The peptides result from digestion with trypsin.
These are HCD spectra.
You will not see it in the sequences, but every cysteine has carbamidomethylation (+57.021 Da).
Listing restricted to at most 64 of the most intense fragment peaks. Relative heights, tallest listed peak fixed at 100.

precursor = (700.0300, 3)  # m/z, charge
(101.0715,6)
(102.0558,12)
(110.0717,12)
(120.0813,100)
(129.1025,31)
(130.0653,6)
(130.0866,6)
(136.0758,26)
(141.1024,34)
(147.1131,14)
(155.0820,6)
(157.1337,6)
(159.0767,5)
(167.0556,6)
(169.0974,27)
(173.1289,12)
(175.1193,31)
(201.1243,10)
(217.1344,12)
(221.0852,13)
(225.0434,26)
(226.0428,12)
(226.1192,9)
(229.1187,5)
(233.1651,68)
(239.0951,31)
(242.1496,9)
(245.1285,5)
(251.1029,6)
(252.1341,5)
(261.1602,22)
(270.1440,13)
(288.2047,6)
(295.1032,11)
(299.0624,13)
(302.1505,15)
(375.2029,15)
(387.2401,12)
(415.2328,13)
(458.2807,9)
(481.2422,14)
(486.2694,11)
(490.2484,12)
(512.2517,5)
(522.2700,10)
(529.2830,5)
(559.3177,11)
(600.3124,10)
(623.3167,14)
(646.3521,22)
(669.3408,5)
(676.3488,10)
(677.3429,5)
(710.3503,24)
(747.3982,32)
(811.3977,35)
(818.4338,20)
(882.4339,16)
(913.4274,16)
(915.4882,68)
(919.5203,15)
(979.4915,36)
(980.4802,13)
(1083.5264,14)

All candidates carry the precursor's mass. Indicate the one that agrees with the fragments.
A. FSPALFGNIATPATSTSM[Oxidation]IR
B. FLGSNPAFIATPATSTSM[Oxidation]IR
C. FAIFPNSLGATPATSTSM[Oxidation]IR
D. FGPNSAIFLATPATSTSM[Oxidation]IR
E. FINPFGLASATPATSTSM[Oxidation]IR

E, which is FINPFGLASATPATSTSM[Oxidation]IR.

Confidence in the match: almost certain
Fragment ions: 120.0813 imm(F), 175.1193 y1, 233.1651 a2, 242.1496 internal GLA, 252.1341 internal ATP-H2O, 261.1602 b2, 270.1440 internal ATP, 288.2047 y2, 302.1505 internal PFG, 375.2029 b3, 415.2328 internal PFGL, 481.2422 y9-H2O^2+, 486.2694 internal PFGLA, 490.2484 y9^2+, 522.2700 y4, 559.3177 y5-CH4SO, 623.3167 y5, 646.3521 y6-CH4SO, 676.3488 b6, 710.3503 y6, 747.3982 y7-CH4SO, 811.3977 y7, 818.4338 y8-CH4SO, 882.4339 y8, 915.4882 y9-CH4SO, 979.4915 y9